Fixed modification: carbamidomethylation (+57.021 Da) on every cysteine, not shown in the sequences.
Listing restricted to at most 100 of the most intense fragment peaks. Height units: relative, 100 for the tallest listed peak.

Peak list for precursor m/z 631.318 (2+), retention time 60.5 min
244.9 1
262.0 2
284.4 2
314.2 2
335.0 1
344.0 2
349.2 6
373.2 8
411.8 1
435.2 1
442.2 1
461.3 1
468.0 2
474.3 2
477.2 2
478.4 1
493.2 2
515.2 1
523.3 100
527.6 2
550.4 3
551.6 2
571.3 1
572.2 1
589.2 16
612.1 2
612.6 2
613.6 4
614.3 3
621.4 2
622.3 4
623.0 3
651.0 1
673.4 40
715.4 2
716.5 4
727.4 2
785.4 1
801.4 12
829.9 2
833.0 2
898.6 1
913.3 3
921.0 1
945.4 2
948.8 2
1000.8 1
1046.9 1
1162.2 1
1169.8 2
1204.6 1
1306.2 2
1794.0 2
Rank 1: TDPFQPVQSSR, 99%
Elemental formula: C54H84N16O19
Calculated monoisotopic mass: 1260.6099 Da
Source protein: 4Fe-4S dicluster domain-containing protein (dnm_036620, A0A975GP77)
Taxon: Desulfonema magnum
Observed mass: 1260.621 Da
Peak identities:
  262.0 y_2
  349.2 y_3
  477.2 y_4
  523.3 y_9 2+
  589.2 b_5
  622.3 prec-H2O 2+
  673.4 y_6
  801.4 y_7
  913.3 b_8

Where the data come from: Source species: Desulfonema magnum str. Montpellier. Enzyme used for proteolysis: trypsin. The mass spectrometer was Bruker Daltonics amaZon series. MS2 resolution: low (0.5 m/z tolerance).